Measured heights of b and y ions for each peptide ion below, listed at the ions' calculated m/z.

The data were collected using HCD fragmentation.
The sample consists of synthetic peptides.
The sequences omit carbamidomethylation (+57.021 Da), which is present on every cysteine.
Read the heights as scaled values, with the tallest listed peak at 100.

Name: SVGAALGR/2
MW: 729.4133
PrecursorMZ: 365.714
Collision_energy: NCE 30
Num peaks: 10
175.12 16 y1
187.11 13 b2
208.63 1 y4^2
232.14 4 y2
244.13 5 b3
315.17 1 b4
345.22 4 y3
416.26 11 y4
487.30 5 y5
544.32 100 y6

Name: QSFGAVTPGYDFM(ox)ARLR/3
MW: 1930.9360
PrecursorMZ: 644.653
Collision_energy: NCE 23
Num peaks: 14
216.10 17 b2
363.17 8 b3
405.23 5 y6^2
462.74 1 y7^2
491.22 2 b5
572.78 1 y9^2
590.29 2 b6
621.31 68 y10^2
671.83 100 y11^2
721.37 87 y12^2
756.89 21 y13^2
785.40 63 y14^2
858.93 60 y15^2
902.45 11 y16^2

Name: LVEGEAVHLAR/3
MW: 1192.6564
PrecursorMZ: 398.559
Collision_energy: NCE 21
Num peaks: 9
175.12 5 y1
213.16 17 b2
248.65 4 y4^2
399.22 48 b4
426.74 19 y8^2
491.26 100 y9^2
496.30 13 y4
540.79 20 y10^2
595.37 4 y5

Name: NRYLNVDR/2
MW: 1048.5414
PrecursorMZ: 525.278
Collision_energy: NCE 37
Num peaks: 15
175.12 100 y1
271.15 15 b2
290.15 7 y2
331.17 2 b5^2
389.21 7 y3
390.21 1 y6^2
434.21 6 b3
468.26 3 y7^2
503.26 22 y4
547.30 11 b4
616.34 26 y5
661.34 30 b5
760.41 9 b6
779.40 44 y6
875.44 50 b7

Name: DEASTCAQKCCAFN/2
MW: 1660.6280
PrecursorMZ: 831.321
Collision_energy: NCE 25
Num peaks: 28
133.06 34 y1
245.08 64 b2
280.13 100 y2
316.11 50 b3
351.17 10 y3
403.15 20 b4
511.20 13 y4
576.23 11 b10^2
579.73 9 y9^2
656.24 19 b11^2
664.22 8 b6
671.23 18 y5
673.77 18 y11^2
691.76 38 b12^2
709.29 14 y12^2
735.26 16 b7
765.29 21 b13^2
799.32 55 y6
863.32 21 b8
927.38 29 y7
991.41 6 b9
998.42 32 y8
1151.45 13 b10
1158.45 25 y9
1259.50 16 y10
1311.48 12 b11
1346.53 13 y11
1382.51 32 b12

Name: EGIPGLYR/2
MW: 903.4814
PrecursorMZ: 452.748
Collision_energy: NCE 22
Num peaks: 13
175.12 1 y1
187.07 13 b2
300.16 10 b3
303.17 100 y5^2
338.18 3 y2
359.72 2 y6^2
397.21 1 b4
451.27 1 y3
508.29 6 y4
567.31 1 b6
605.34 61 y5
718.42 1 y6
775.45 1 y7

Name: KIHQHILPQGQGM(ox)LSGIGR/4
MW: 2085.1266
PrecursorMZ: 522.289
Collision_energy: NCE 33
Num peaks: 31
175.12 34 y1
232.14 17 y2
242.19 3 b2
245.14 4 y5^2
301.68 1 y6^2
322.68 5 b5^2
345.22 8 y3
365.89 3 b9^3
375.20 1 y7^2
379.23 18 b6^2
384.89 7 b10^3
402.25 66 y4
427.58 4 b11^3
435.77 30 b7^2
446.59 20 b12^3
484.30 5 b8^2
489.28 100 y5
507.30 3 b4
548.32 20 b9^2
576.84 24 b10^2
581.31 4 b16^3
602.36 50 y6
608.81 4 y12^2
640.86 6 b11^2
644.36 7 b5
653.35 9 y18^3
669.38 53 b12^2
742.89 17 b13^2
757.45 7 b6
806.42 6 y8
870.53 23 b7

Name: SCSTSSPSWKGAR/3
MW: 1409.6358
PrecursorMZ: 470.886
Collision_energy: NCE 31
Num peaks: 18
175.12 11 y1
248.07 38 b2
303.18 24 y3
309.18 2 y5^2
335.10 4 b3
352.70 4 y6^2
401.22 68 y7^2
431.27 14 y4
444.74 34 y8^2
488.25 39 y9^2
538.78 37 y10^2
582.29 100 y11^2
617.35 12 y5
662.31 5 y12^2
704.38 14 y6
801.44 75 y7
888.47 21 y8
975.50 27 y9